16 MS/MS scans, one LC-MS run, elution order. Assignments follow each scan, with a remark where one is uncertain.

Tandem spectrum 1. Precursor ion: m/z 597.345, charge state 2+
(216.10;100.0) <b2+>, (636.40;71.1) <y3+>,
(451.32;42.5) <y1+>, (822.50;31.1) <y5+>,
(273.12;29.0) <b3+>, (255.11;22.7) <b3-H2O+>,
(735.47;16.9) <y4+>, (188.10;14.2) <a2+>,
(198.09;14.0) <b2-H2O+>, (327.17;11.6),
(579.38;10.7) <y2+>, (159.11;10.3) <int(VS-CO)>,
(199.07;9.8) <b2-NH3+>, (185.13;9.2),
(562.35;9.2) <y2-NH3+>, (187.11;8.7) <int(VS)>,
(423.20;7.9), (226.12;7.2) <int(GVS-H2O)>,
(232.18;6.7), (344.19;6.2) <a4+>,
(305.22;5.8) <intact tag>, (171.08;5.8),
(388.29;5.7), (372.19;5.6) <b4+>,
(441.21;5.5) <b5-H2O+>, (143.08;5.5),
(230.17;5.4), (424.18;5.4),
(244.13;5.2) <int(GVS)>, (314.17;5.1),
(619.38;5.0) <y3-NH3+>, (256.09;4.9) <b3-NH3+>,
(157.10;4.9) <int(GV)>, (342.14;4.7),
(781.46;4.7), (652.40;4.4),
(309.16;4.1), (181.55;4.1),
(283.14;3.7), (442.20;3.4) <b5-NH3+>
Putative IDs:
  NTGVSVGQK[+304.2071] - 99%
Bonds covered: 7 of 8; Protein: Opioid binding protein/cell adhesion molecule-like (Opcml, G5E8G3); Neutral mass: 1192.675 Da

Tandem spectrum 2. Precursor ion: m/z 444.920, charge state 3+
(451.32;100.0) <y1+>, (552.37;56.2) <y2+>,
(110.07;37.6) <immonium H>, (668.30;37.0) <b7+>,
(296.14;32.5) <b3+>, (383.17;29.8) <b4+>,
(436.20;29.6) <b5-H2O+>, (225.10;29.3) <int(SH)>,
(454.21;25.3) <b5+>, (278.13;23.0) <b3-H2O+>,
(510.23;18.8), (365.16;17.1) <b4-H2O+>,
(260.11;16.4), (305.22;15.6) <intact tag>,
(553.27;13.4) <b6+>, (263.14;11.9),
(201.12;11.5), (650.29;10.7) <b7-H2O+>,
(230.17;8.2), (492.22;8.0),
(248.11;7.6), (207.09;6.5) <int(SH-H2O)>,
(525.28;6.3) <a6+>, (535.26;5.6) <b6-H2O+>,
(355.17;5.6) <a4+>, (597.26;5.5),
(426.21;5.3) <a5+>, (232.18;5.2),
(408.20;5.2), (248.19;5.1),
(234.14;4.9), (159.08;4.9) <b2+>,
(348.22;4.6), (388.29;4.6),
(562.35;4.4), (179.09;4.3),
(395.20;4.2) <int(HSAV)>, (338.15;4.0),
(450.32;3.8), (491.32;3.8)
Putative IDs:
  ASHSAVDITK[+304.2071] - 99%
Bonds covered: 8 of 9; Protein: Gephyrin (Gphn, Q8BUV3); Neutral mass: 1331.738 Da

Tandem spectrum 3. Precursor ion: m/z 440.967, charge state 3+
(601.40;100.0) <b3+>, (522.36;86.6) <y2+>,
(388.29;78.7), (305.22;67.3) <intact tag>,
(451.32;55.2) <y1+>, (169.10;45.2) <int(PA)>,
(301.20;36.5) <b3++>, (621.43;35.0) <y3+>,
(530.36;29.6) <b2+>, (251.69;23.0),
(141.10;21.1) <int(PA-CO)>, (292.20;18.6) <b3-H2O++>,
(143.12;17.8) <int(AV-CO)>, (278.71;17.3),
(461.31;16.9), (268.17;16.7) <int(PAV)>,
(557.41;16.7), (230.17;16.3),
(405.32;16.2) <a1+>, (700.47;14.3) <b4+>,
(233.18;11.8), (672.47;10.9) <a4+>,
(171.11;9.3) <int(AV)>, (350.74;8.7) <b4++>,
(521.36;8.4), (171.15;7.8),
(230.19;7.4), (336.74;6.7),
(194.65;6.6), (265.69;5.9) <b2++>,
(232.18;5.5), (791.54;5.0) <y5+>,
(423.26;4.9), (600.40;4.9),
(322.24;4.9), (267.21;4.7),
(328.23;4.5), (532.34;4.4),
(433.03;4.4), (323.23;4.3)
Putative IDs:
  K[+304.2071]PAVVAK[+304.2071] - 65%
  none of these - 35%
Neutral mass: 1319.879 Da

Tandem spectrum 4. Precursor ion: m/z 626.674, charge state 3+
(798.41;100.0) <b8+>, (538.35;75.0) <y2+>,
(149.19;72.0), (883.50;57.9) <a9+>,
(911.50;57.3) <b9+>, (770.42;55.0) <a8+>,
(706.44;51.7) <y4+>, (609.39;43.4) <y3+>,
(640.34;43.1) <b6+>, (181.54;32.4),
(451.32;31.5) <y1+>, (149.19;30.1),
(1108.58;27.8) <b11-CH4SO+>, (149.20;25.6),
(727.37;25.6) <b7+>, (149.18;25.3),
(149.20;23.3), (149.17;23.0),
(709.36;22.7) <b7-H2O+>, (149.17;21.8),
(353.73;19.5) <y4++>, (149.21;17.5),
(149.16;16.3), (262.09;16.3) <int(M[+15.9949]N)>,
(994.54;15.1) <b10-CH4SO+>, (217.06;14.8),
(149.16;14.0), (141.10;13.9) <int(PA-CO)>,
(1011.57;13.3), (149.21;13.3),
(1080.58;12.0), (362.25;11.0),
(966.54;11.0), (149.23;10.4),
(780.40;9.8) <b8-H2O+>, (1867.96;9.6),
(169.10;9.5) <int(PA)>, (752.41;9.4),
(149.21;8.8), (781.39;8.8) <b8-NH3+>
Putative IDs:
  RPISADSAIM[+15.9949]NPASK[+304.2071] - 99%
Bonds covered: 8 of 14; Neutral mass: 1877.000 Da

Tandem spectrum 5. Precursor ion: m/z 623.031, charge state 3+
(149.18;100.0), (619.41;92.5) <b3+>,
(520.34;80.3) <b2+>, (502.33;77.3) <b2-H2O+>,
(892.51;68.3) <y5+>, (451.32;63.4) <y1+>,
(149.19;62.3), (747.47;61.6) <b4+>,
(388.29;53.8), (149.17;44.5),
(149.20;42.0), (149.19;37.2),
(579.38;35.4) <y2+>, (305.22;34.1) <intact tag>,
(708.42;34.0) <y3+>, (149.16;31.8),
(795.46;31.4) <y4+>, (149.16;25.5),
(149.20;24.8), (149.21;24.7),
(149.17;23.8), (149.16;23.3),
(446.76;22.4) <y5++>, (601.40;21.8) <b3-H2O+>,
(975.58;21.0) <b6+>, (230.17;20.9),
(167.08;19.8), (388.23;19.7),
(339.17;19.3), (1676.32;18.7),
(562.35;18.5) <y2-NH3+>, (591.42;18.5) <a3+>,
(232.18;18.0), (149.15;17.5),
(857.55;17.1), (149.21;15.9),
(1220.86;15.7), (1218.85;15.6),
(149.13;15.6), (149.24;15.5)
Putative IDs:
  K[+304.2071]SVQIDPSEQK[+304.2071] - 98%
Bonds covered: 8 of 10; Protein: Ankyrin repeat and sterile alpha motif domain-containing protein 1B (Anks1b, Q8BIZ1); Neutral mass: 1866.071 Da

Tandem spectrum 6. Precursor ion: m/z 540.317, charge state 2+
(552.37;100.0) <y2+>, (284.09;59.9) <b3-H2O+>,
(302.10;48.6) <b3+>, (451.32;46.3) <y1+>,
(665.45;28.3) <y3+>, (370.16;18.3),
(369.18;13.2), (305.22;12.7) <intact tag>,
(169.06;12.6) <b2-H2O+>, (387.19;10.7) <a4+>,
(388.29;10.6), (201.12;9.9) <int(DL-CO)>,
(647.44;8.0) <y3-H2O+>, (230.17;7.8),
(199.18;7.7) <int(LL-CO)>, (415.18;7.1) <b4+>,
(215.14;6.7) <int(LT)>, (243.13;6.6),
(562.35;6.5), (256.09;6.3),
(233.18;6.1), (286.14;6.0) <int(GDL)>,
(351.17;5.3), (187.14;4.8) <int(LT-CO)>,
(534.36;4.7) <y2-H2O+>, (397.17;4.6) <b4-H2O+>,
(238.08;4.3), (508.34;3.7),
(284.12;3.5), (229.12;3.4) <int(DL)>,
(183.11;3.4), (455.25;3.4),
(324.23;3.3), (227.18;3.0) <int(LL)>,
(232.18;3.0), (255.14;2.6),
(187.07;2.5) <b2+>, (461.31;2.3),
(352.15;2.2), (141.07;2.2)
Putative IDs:
  EGDLLTK[+304.2071] - 98%
Bonds covered: 5 of 6; Neutral mass: 1078.619 Da

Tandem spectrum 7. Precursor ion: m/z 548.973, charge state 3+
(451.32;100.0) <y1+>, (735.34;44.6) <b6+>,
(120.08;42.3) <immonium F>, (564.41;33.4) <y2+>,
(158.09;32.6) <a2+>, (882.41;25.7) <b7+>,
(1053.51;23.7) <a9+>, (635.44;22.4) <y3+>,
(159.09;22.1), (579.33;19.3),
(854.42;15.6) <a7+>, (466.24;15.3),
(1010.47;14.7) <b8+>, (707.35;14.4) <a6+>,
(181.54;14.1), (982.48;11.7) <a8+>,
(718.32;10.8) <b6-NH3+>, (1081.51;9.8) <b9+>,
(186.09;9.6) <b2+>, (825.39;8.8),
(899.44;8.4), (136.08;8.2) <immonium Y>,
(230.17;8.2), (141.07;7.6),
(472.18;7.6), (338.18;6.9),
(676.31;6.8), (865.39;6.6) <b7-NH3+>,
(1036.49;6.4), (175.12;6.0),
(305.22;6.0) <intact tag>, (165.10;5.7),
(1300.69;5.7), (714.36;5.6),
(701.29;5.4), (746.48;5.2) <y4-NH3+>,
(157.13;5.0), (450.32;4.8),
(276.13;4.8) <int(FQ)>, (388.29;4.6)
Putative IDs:
  NAYRTEFQALK[+304.2071] - 99%
Bonds covered: 6 of 10; Protein: Neurabin-1 (Ppp1r9a, H3BJD6); Neutral mass: 1643.897 Da

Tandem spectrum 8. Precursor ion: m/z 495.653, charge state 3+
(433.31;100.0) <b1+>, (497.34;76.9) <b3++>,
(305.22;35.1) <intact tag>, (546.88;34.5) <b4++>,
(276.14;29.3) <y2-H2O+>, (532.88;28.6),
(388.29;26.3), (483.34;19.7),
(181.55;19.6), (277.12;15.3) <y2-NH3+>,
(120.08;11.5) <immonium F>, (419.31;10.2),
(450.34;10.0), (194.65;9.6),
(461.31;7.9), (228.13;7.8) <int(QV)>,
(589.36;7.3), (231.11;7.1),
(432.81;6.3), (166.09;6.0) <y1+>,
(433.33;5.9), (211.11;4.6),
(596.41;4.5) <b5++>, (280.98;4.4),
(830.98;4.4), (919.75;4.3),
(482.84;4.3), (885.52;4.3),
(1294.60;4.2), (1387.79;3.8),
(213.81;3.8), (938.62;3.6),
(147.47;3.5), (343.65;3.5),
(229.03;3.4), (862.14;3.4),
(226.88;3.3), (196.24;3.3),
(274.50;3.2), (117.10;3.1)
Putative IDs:
  [+304.2071]-KK[+304.2071]QVVQF - 65%
  K[+304.2071]K[+304.2071]QVVQF - 15%
  none of these - 20%
The fragments leave the site open.
Neutral mass: 1483.937 Da

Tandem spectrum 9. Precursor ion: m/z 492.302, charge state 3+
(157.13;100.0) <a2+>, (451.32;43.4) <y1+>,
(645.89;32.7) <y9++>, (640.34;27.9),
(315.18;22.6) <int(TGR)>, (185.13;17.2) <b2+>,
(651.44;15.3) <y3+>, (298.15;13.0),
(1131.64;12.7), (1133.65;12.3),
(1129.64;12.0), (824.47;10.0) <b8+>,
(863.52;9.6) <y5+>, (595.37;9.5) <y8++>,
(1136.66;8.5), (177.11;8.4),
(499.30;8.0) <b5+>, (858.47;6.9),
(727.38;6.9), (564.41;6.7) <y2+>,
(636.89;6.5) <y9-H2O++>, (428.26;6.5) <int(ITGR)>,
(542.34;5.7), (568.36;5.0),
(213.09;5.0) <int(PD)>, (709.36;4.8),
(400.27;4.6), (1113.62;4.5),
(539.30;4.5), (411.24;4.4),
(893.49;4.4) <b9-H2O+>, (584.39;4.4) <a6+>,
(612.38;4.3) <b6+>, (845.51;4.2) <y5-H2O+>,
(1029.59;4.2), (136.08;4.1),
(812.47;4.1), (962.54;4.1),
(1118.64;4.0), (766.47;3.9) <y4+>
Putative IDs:
  AITGRIPDSLK[+304.2071] - 99%
Bonds covered: 8 of 10; Protein: C-terminal-binding protein 1 (Ctbp1, O88712); Neutral mass: 1473.884 Da

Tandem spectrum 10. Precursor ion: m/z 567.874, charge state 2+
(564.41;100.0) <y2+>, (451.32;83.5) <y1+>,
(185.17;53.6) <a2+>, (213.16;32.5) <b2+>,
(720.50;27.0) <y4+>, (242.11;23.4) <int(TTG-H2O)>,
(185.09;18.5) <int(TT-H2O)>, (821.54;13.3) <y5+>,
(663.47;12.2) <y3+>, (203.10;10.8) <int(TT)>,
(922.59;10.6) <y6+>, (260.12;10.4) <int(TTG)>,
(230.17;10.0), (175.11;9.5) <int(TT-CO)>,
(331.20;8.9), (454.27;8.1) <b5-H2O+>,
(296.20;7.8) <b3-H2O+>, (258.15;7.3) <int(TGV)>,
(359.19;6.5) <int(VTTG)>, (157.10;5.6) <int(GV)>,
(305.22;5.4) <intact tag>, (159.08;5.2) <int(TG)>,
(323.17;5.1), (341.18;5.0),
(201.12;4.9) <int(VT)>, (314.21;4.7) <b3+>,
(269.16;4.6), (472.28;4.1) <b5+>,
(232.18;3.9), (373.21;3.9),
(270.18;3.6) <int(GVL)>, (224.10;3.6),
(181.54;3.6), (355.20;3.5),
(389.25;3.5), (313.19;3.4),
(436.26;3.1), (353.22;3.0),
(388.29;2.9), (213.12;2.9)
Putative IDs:
  LVTTGVLK[+304.2071] - 99%
Bonds covered: 6 of 7; Neutral mass: 1133.733 Da

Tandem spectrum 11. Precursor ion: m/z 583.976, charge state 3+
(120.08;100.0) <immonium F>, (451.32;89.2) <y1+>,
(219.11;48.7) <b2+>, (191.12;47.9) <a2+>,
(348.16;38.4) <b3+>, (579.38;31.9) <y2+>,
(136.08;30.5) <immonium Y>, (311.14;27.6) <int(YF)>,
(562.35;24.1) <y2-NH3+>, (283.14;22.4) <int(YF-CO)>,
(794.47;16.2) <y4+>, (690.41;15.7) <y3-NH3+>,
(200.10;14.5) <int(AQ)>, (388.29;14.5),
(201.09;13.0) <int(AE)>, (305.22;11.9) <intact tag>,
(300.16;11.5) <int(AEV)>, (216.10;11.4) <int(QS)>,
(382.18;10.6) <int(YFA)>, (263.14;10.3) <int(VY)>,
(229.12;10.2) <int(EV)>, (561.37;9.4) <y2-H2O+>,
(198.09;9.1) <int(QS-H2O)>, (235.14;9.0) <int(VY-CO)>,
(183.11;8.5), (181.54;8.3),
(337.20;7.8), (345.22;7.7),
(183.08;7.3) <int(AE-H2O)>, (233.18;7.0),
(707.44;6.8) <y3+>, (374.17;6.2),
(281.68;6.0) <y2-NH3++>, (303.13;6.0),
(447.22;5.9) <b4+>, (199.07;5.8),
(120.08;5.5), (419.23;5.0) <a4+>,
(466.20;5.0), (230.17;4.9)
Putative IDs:
  FAEVYFAQSQQK[+304.2071] - 99%
Bonds covered: 7 of 11; Protein: Malectin (Mlec, Q6ZQI3); Neutral mass: 1748.906 Da

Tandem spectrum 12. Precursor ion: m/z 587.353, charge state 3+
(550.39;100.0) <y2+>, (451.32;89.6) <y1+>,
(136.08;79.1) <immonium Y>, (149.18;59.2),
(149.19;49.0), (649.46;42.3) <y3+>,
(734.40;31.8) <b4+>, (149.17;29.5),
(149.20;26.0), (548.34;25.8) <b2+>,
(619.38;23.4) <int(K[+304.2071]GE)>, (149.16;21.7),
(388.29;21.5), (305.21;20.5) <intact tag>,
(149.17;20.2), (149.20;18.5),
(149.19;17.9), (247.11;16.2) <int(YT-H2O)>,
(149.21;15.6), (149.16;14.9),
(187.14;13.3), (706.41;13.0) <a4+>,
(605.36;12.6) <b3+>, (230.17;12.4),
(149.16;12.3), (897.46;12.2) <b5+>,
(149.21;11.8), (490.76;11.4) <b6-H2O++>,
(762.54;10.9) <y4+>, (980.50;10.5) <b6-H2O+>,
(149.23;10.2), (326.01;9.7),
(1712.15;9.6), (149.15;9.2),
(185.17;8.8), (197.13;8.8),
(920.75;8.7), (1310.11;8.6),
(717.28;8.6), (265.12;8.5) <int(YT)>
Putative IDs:
  DK[+304.2071]GEYTLVVK[+304.2071] - 99%
Bonds covered: 8 of 9; Protein: Filamin-A (Flna, Q8BTM8); Neutral mass: 1759.037 Da

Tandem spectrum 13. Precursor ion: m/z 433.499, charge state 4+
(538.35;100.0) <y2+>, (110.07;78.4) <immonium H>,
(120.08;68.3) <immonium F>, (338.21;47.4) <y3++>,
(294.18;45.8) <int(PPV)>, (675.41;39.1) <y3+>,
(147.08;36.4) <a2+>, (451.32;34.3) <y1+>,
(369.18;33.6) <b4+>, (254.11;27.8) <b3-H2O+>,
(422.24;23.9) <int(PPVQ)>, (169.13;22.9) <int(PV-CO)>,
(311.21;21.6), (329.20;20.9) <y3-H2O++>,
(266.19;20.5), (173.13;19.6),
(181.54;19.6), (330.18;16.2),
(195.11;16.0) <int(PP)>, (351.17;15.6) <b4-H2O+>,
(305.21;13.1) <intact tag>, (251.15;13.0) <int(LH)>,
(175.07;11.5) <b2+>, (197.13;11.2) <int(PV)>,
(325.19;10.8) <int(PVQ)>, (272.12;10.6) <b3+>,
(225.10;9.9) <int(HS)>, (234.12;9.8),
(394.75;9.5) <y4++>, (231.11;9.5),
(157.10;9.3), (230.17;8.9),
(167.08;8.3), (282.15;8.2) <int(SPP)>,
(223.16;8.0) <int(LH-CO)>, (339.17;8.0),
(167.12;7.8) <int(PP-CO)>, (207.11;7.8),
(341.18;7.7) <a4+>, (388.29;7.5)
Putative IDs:
  SSPPVQFSLLHSK[+304.2071] - 99%
Bonds covered: 7 of 12; Protein: AP-2 complex subunit alpha-1 (Ap2a1, P17426); Neutral mass: 1729.967 Da

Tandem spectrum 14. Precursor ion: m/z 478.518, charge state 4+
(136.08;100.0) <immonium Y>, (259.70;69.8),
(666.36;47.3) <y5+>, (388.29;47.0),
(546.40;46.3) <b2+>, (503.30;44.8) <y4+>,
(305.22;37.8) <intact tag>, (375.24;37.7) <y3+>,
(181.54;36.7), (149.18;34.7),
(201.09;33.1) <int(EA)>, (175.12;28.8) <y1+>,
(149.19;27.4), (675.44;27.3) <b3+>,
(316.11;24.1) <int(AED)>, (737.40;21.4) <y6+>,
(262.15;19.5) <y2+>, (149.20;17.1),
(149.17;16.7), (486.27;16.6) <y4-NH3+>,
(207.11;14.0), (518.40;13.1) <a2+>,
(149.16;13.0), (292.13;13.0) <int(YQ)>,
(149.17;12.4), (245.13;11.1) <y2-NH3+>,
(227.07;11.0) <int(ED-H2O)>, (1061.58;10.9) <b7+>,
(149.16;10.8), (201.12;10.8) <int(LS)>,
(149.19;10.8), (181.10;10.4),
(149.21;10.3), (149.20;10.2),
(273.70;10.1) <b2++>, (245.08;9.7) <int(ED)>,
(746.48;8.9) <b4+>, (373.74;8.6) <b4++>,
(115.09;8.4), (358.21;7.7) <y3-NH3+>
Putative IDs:
  K[+304.2071]LEAAEDIAYQLSR - 95%
Bonds covered: 10 of 13; Neutral mass: 1910.043 Da

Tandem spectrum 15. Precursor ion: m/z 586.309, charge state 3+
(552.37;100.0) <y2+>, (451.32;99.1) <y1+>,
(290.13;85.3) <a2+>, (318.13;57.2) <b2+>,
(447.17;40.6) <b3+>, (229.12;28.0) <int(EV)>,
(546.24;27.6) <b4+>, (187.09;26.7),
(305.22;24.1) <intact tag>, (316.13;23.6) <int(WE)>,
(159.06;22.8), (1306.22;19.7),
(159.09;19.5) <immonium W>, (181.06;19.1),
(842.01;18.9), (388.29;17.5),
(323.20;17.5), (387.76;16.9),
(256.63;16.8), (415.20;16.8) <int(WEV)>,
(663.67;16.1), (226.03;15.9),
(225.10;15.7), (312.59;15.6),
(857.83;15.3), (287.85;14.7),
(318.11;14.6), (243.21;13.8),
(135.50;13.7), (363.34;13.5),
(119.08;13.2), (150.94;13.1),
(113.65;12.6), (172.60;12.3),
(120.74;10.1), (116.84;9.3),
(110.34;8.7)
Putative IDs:
  MWEVLESTTQTK[+304.2071] - 85%
  none of these - 15%
Bonds covered: 5 of 11; Protein: Spectrin beta chain, non-erythrocytic 1 (Sptbn1, Q62261); Neutral mass: 1755.905 Da

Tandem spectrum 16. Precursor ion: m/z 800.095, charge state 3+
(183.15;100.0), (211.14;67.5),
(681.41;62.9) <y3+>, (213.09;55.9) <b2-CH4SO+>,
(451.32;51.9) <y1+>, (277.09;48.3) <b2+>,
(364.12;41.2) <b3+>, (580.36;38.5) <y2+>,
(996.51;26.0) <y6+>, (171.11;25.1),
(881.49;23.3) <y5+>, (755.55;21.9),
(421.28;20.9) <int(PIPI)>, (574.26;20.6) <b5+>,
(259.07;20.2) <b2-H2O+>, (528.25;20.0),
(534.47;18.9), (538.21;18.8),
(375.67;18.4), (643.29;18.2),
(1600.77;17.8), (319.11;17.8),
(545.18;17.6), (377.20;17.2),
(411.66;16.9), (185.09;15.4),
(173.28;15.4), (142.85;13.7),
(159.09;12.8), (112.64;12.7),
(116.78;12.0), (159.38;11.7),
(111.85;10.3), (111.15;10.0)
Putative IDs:
  M[+15.9949]ESPIPILPLPTPDAETEK[+304.2071] - 90%
Bonds covered: 8 of 18; Neutral mass: 2397.263 Da

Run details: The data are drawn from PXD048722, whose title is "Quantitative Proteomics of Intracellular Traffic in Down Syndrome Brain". The sample material stems from Mus musculus. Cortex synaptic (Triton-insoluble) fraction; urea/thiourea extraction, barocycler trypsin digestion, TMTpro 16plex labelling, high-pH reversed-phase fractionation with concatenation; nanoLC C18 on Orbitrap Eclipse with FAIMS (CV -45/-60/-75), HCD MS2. Protease for the digest: trypsin.